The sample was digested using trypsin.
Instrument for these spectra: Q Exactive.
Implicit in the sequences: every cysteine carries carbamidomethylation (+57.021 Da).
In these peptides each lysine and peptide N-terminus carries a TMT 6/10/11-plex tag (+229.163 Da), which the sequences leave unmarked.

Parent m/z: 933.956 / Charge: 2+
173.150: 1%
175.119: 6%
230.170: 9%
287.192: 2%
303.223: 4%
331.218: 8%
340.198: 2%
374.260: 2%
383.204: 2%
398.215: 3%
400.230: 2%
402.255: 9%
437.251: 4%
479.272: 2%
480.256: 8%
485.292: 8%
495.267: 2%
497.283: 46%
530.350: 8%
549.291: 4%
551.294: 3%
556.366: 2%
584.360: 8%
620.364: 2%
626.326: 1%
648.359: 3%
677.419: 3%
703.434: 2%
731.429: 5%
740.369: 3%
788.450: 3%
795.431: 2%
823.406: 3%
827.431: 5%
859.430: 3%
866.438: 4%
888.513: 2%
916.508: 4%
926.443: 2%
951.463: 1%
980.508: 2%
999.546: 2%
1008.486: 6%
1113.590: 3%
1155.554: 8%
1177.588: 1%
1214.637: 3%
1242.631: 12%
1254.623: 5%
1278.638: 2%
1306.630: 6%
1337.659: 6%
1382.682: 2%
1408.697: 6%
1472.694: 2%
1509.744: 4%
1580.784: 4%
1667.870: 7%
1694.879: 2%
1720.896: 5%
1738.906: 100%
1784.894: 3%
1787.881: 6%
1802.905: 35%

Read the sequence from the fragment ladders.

The precursor m/z of 933.956 at charge 2+ translates to a neutral mass of 1865.897 Da.

y fragments, read from the C-terminus, starting with one water and one proton (19.018):
y1 175.119: +156.101 = R
y(n) 400.230: +225.111 = a gap (could be P + Q, in either order)
y(n) 497.283: +97.053 = P
y(n) 626.326: +129.043 = E
y(n) 740.369: +114.043 = N
Delta (MH+ - last y): 1126.54 = a gap (residues unknown)

b series, read from the N-terminus, starting from a proton (1.007):
b1 331.218: +330.211 = T with the terminal +229.16
b2 402.255: +71.037 = A
b3 549.291: +147.036 = M(+15.99)
b4 648.359: +99.068 = V
b5 795.431: +147.072 = F
b7 980.508: +185.077 = a gap (could be A + N, or G + Q, in either order)

Joining the ladders at b 980.508 and y 740.369: 147.03 = M(+15.99)

Sequence with mass gaps: TAM[Oxidation]VF[185.077 Da]M[Oxidation]NEP[225.111 Da]R.

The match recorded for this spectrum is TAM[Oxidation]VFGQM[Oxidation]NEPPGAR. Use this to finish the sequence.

Gap 185.077 -> GQ (185.080)
Gap 225.111 -> PGA (225.111)
Its calculated mass is 1865.897 Da, and the precursor gives 1865.897.

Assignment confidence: confident, 99%
Peak annotations: 175.119 is y1, 230.170 is intact tag, 303.223 is a1, 331.218 is b1, 374.260 is a2, 383.204 is y4-NH3, 400.230 is y4, 402.255 is b2, 480.256 is y5-NH3, 485.292 is b3-CH4SO, 497.283 is y5, 549.291 is b3, 584.360 is b4-CH4SO, 620.364 is a4, 626.326 is y6, 648.359 is b4, 731.429 is b5-CH4SO, 740.369 is y7, 788.450 is b6-CH4SO, 795.431 is b5, 823.406 is y8-CH4SO, 916.508 is b7-CH4SO, 951.463 is y9-CH4SO, 980.508 is b7, 1008.486 is y10-CH4SO, 1155.554 is y11-CH4SO, 1177.588 is b9-CH4SO, 1254.623 is y12-CH4SO, 1306.630 is b10-CH4SO, 1472.694 is y14-CH4SO